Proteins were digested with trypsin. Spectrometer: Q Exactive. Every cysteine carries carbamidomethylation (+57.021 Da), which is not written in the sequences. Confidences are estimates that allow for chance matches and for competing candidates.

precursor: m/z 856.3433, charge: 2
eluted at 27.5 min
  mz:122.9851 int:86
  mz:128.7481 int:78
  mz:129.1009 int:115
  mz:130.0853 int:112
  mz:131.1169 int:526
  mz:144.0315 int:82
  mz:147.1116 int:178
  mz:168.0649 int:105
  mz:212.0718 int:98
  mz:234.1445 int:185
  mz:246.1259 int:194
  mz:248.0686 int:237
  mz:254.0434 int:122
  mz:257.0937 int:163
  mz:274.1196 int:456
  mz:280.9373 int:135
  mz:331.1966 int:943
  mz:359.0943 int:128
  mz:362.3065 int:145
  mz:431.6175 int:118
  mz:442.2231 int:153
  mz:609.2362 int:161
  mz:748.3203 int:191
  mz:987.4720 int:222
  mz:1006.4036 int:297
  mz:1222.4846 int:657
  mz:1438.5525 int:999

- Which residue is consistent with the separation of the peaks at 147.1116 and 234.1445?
  Peak-to-peak difference 87.0329; matches serine (S), residue mass 87.0320.

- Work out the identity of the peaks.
  * 147.1116 = y1+
* 234.1445 = y2+
* 331.1966 = y3+
* 748.3203 = y6+
* 1006.4036 = y8+
* 1222.4846 = y10+
* 1438.5525 = y12+
* 274.1196 = b2+
* 129.1009 = y1-H2O+
* 130.0853 = y1-NH3+
* 442.2231 = y4-NH3+
* 246.1259 = a2+
* 248.0686 = int. CS

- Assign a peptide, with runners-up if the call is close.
  - LCSESEEECEQPSK (prob. 0.99)

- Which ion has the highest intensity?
  m/z 1438.5525 is y12+: the last 12 residues (SESEEECEQPSK), charge 1+.

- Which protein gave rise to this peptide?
  GDP-fucose protein O-fucosyltransferase 2 (MEDL_34464, A0A8S3SJY6), residues 393 to 406.

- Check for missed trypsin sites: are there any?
  None.